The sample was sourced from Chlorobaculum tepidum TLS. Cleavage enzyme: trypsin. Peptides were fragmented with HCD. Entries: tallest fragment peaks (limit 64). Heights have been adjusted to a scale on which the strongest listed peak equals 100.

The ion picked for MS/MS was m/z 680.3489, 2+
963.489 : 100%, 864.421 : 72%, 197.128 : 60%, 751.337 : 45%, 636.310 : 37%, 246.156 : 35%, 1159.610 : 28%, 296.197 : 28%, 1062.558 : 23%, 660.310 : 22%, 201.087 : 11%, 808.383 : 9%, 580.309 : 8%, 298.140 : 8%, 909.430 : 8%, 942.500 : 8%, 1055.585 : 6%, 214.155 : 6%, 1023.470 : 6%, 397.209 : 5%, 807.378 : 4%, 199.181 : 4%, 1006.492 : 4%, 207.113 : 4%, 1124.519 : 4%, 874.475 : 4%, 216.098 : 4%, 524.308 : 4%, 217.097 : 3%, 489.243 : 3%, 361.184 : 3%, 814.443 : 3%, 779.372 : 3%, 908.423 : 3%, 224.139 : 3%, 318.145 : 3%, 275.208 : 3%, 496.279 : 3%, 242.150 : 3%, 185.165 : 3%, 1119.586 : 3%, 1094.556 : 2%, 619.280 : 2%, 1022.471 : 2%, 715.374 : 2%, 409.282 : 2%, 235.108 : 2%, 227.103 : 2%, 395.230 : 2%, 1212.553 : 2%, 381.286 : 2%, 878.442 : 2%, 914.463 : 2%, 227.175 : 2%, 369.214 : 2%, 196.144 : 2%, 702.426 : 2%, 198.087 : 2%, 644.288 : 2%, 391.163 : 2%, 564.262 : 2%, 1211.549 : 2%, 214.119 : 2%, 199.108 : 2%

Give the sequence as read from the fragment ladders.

A neutral mass of 1358.683 Da follows from the precursor at m/z 680.3489 with charge 2+.

Start at 19.018 (water plus a proton) and follow the y series from the C-terminus:
y2 246.156: +227.138 = tentatively A + R, or L/I + N, or Q + V, order unknown
y3 361.184: +115.028 = D
y4 489.243: +128.059 = Q
y5 636.310: +147.067 = F
y6 751.337: +115.027 = D
y7 864.421: +113.084 = L/I
y8 963.489: +99.068 = V
y9 1062.558: +99.069 = V
y10 1159.610: +97.052 = P
Delta mass, final y ion to intact peptide (MH+): 200.08 = tentatively A + E, or C + P, order unknown

The b ions, taken from the N-terminus, build up from a proton (1.007):
b2 201.087: +200.080 = tentatively A + E, or C + P, order unknown
b3 298.140: +97.053 = P
b4 397.209: +99.069 = V
b5 496.279: +99.070 = V

That gives <200.080>PVVLDFQD<227.138>; these steps do not settle the rest. Each L may be isoleucine.

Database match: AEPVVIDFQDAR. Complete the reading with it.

200.080 = AE (calculated 200.080)
227.138 = AR (calculated 227.138)
The peptide's calculated mass is 1358.683 Da.

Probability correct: 99%
Identified fragments: 197.128 -> internal-PV, 199.108 -> internal-EP-CO, 201.087 -> b2+, 227.103 -> internal-EP, 246.156 -> y2+, 296.197 -> internal-PVV, 298.140 -> b3+, 361.184 -> y3+, 369.214 -> a4+, 391.163 -> internal-DFQ, 397.209 -> b4+, 409.282 -> internal-PVVI, 489.243 -> y4+, 496.279 -> b5+, 524.308 -> internal-PVVID, 580.309 -> y10++, 619.280 -> y5-NH3+, 636.310 -> y5+, 751.337 -> y6+, 864.421 -> y7+, 963.489 -> y8+, 1062.558 -> y9+, 1159.610 -> y10+
Another precursor seems to contribute: FSTNTFPSWDR (2+, m/z 679.31): 235.108 -> b2+, 660.310 -> y5+, 807.378 -> y6+, 908.423 -> y7+, 1022.471 -> y8+